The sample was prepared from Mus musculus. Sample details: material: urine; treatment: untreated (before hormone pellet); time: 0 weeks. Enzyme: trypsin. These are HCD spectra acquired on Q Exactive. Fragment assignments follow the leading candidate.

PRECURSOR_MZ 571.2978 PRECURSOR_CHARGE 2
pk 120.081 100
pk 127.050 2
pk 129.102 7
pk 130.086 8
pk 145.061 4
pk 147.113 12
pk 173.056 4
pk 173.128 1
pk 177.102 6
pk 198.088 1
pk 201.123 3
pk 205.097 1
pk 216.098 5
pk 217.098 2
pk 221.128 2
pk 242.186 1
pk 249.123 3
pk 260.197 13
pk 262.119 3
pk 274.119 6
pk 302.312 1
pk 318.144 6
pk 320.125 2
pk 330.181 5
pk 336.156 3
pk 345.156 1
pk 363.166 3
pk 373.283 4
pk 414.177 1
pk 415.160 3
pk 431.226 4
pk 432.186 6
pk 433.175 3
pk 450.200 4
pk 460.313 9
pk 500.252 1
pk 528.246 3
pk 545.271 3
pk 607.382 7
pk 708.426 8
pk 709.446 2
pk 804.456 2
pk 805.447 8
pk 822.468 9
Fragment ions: Imm-F = 120.08, y2 = 260.20, y1 = 147.11, y7 = 822.47, y4 = 460.31, y7-17 = 805.45, y1-17 = 130.09, y6 = 708.43, y1-18 = 129.10, y5 = 607.38, internal TFS-18 = 318.14, internal GF-28 = 177.10, internal NT = 216.10, b2 = 173.06, a2 = 145.06, internal NTFS = 450.20, y3 = 373.28, internal FNT = 363.17, internal TFS = 336.16, internal FN = 262.12, internal TF = 249.12, internal SI = 201.12, y7-18 = 804.46, b3 = 320.13, internal TF-28 = 221.13, internal GF = 205.10, internal NT-18 = 198.09, internal SI-28 = 173.13, internal FNT-18 = 345.16, y2-18 = 242.19
Top candidate: DGFNTFSILK
Confidence: 99%
Lower-ranked matches: none
PTMs: none; Elemental formula: C53H80N12O16; Calculated monoisotopic mass: 1140.5815 Da; Error: -0.4 ppm; Bonds covered: 8 of 9; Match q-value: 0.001; Source protein: Major urinary protein 3 (Mup3, P04939)